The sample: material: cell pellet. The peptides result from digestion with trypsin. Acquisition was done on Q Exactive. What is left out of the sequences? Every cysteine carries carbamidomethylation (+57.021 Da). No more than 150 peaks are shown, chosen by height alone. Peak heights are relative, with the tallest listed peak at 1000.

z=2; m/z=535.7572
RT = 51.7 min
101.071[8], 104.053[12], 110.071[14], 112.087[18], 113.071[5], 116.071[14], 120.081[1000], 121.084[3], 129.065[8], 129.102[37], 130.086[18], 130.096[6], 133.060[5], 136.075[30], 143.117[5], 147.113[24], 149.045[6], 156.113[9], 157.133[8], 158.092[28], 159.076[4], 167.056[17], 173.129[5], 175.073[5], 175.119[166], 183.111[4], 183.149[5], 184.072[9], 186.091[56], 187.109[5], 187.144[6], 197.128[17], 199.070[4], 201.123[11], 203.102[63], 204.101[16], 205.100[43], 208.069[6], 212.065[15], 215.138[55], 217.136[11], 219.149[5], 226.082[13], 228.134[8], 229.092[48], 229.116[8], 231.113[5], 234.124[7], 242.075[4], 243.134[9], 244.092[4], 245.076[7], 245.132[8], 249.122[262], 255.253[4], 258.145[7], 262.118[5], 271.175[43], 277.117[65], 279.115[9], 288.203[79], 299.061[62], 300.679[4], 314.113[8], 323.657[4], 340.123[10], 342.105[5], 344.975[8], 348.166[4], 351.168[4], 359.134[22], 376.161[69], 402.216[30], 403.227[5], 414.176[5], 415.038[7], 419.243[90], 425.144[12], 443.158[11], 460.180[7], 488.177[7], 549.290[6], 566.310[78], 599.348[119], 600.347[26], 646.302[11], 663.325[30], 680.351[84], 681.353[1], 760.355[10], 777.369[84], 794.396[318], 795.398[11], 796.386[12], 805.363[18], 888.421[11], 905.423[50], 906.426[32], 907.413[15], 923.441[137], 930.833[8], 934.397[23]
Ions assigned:
m/z 175.119: y1 +R
m/z 288.203: y2 +L
m/z 419.243: y3 +M
m/z 566.310: y4 +F
m/z 680.351: y5 +N
m/z 794.396: y6 +N
m/z 923.441: y7 +E
m/z 277.117: b2 +FE
m/z 158.092: y1-NH3
m/z 271.175: y2-NH3
m/z 402.216: y3-NH3
m/z 663.325: y5-NH3
m/z 777.369: y6-NH3
m/z 905.423: y7-H2O
m/z 488.177: b4-NH3
m/z 249.122: a2
m/z 217.136: int. ML-CO
m/z 226.082: int. EN-H2O
m/z 229.092: int. NN
m/z 234.124: int. NF-CO
m/z 244.092: int. EN
m/z 245.132: int. ML
m/z 262.118: int. NF
m/z 279.115: int. FM
m/z 376.161: int. NNF
m/z 104.053: Imm-M
m/z 112.087: Imm-R-NH3
m/z 120.081: Imm-F
m/z 121.084: Imm-F M+1
m/z 681.353: y5 M+1
m/z 795.398: y6 M+1
m/z 906.426: y7-H2O M+1
Assignment: FENNFMLR
Probability: 0.99
Calculated monoisotopic mass: 1069.5015 Da
Precursor error: -1.5 ppm
Matched intensity: 73%
Cleavages seen: 7 of 7
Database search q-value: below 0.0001
Precursor neutral mass: 1069.500 Da